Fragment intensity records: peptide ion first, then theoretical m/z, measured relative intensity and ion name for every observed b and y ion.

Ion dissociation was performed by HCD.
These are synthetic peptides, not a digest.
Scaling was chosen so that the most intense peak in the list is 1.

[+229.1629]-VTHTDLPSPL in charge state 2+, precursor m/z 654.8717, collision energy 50
132.102|0.010 [y1]
229.155|1.000 [y2]
316.187|0.050 [y3]
329.239|0.550 [b1]
392.214|0.420 [b5++]
430.286|0.740 [b2]
567.345|0.170 [b3]
668.393|0.040 [b4]
783.420|0.230 [b5]

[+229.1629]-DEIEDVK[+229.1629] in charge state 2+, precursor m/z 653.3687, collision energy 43
345.197|0.810 [b1]
376.276|0.570 [y1]
474.240|1.000 [b2]
475.344|0.800 [y2]
587.324|0.260 [b3]
590.371|0.170 [y3]
716.366|0.190 [b4]
719.414|0.130 [y4]
831.393|0.760 [b5]
930.462|0.060 [b6]
961.540|0.040 [y6]

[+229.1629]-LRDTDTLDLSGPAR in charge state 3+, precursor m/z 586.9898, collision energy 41
172.108|0.020 [y3++]
175.119|0.330 [y1]
246.156|0.020 [y2]
250.181|0.070 [b2++]
307.695|0.250 [b3++]
343.209|0.070 [y3]
343.254|0.060 [b1]
358.219|0.060 [b4++]
400.230|0.210 [y4]
415.732|0.940 [b5++]
466.256|0.120 [b6++]
487.262|0.460 [y5]
499.355|0.010 [b2]
522.798|0.100 [b7++]
580.311|1.000 [b8++]
600.346|0.630 [y6]
636.854|0.100 [b9++]
680.370|0.090 [b10++]
708.880|0.110 [b11++]
715.373|0.340 [y7]
757.407|0.020 [b12++]
828.457|0.110 [y8]
830.457|0.100 [b5]
929.505|0.220 [y9]
931.505|0.050 [b6]
1044.532|0.030 [y10]
1145.580|0.040 [y11]
1159.616|0.110 [b8]
1260.607|0.020 [y12]
1416.753|0.020 [b11]

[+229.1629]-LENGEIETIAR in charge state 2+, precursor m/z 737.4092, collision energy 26
175.119|0.950 [y1]
246.156|0.160 [y2]
343.254|0.880 [b1]
460.288|0.890 [y4]
472.297|0.660 [b2]
586.340|0.280 [b3]
702.414|0.600 [y6]
772.404|0.980 [b5]
885.488|0.480 [b6]
888.479|0.330 [y8]
1002.521|0.670 [y9]
1014.531|0.960 [b7]
1115.578|0.500 [b8]
1131.564|1.000 [y10]
1228.662|0.460 [b9]
1299.699|0.660 [b10]

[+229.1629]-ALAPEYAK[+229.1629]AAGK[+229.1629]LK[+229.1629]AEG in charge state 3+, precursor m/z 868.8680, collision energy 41
301.207|0.910 [b1]
414.291|1.000 [b2]
485.328|0.820 [b3]
633.377|0.120 [y4]
651.895|0.150 [b8++]
711.424|0.140 [b5]
746.461|0.120 [y5]
830.540|0.060 [y10++]
866.058|0.050 [y11++]
874.487|0.090 [b6]
945.524|0.060 [b7]
947.590|0.100 [y12++]
1060.638|0.210 [y14++]
1096.156|0.070 [y15++]
1160.740|0.090 [y7]
1231.777|0.090 [y8]
1302.782|0.150 [b8]

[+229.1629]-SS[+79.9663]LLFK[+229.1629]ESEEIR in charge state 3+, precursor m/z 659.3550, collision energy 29
175.119|0.370 [y1]
288.203|1.000 [y2]
317.202|0.080 [b1]
417.246|0.100 [y3]
484.201|0.140 [b2]
560.314|0.090 [y7++]
607.851|0.090 [b6++]
633.848|0.310 [y8++]
672.372|0.150 [b7++]
690.390|0.210 [y9++]
710.369|0.070 [b4]
715.888|0.040 [b8++]
746.932|0.350 [y10++]
762.363|0.040 [y6]
780.410|0.080 [b9++]
844.931|0.610 [b10++]
901.473|0.110 [b11++]

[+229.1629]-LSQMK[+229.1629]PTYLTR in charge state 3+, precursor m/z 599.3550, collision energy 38
175.119|0.800 [y1]
276.167|0.090 [y2]
343.254|0.470 [b1]
389.251|0.060 [y3]
430.286|0.140 [b2]
523.825|1.000 [b5++]
552.314|0.110 [y4]
554.340|0.120 [y7++]
558.345|0.230 [b3]
619.860|0.140 [y8++]
622.875|0.410 [b7++]
683.889|0.140 [y9++]
689.385|0.140 [b4]
704.407|0.680 [b8++]
727.405|0.450 [y10++]
750.414|0.630 [y6]
760.949|0.260 [b9++]
811.473|0.320 [b10++]

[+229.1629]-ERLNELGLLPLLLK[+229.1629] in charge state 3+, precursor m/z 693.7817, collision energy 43
258.161|0.020 [b2++]
359.213|0.020 [b1]
371.724|0.050 [b4++]
376.276|0.740 [y1]
406.794|0.030 [y5++]
436.245|0.240 [b5++]
489.360|0.680 [y2]
492.787|0.120 [b6++]
515.314|0.030 [b2]
521.298|1.000 [b7++]
577.840|0.590 [b8++]
602.444|0.560 [y3]
628.398|0.010 [b3]
634.382|0.220 [b9++]
682.909|0.040 [b10++]
715.528|0.210 [y4]
739.451|0.030 [b11++]
742.441|0.020 [b4]
812.581|0.420 [y5]
871.484|0.060 [b5]
925.665|0.020 [y6]
984.568|0.020 [b6]
1041.589|0.240 [b7]
1154.673|0.130 [b8]
1267.757|0.050 [b9]

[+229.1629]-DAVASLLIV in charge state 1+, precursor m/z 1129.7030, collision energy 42
345.197|0.890 [b1]
416.234|1.000 [b2]
515.303|0.800 [b3]
586.340|0.640 [b4]
673.372|0.670 [b5]
786.456|0.090 [b6]
899.540|0.040 [b7]

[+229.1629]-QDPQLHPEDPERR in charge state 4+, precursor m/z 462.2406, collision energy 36
166.114|0.110 [y2++]
175.119|0.170 [y1]
279.161|1.000 [y4++]
331.220|0.040 [y2]
336.675|0.030 [y5++]
358.229|0.080 [b1]
449.723|0.280 [y7++]
458.569|0.030 [y11+++]
473.256|0.580 [b2]
474.759|0.030 [b6++]
518.252|0.050 [y8++]
557.315|0.100 [y4]
570.308|0.040 [b3]
574.794|0.040 [y9++]
645.320|0.040 [b9++]
687.350|0.020 [y11++]
698.367|0.220 [b4]
811.451|0.170 [b5]
898.438|0.030 [y7]
948.510|0.030 [b6]

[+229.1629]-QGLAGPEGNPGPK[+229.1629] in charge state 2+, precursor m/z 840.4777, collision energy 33
358.229|0.320 [b1]
376.276|0.040 [y1]
415.250|0.170 [b2]
473.328|0.350 [y2]
512.785|0.020 [y8++]
528.334|0.400 [b3]
530.350|0.080 [y3]
541.296|0.020 [y9++]
599.371|0.410 [b4]
627.403|1.000 [y4]
656.393|0.220 [b5]
661.867|0.010 [y12++]
741.446|0.050 [y5]
798.467|0.150 [y6]
882.488|0.120 [b7]
927.510|0.010 [y7]
939.510|0.050 [b8]
1024.562|0.090 [y8]
1053.553|0.300 [b9]
1081.584|0.160 [y9]
1150.605|0.010 [b10]
1152.621|0.100 [y10]
1207.627|0.060 [b11]
1265.705|0.010 [y11]
1322.727|0.070 [y12]

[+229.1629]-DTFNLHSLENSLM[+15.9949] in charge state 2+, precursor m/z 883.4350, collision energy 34
166.053|0.300 [y1]
279.137|0.160 [y2]
345.197|0.240 [b1]
366.169|0.040 [y3]
446.245|0.090 [b2]
479.253|0.630 [b6++]
480.212|0.030 [y4]
522.769|0.990 [b7++]
579.311|0.160 [b8++]
593.313|0.130 [b3]
643.833|0.580 [b9++]
700.854|0.380 [b10++]
707.356|0.710 [b4]
744.370|0.280 [b11++]
800.912|0.040 [b12++]
820.440|1.000 [b5]
957.499|0.280 [b6]
1044.531|0.120 [b7]
1157.615|0.050 [b8]
1286.658|0.040 [b9]
1400.701|0.030 [b10]

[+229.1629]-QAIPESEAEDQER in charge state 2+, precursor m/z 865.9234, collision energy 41
175.119|0.330 [y1]
304.162|0.040 [y2]
358.229|0.740 [b1]
429.266|1.000 [b2]
432.220|0.520 [y3]
542.350|0.450 [b3]
547.247|0.120 [y4]
676.290|0.020 [y5]
747.327|0.130 [y6]
768.445|0.050 [b5]
855.477|0.020 [b6]
876.369|0.020 [y7]
963.401|0.120 [y8]
984.520|0.030 [b7]
1055.557|0.010 [b8]
1092.444|0.030 [y9]
1189.497|0.320 [y10]
1299.627|0.010 [b10]
1302.581|0.050 [y11]
1373.618|0.060 [y12]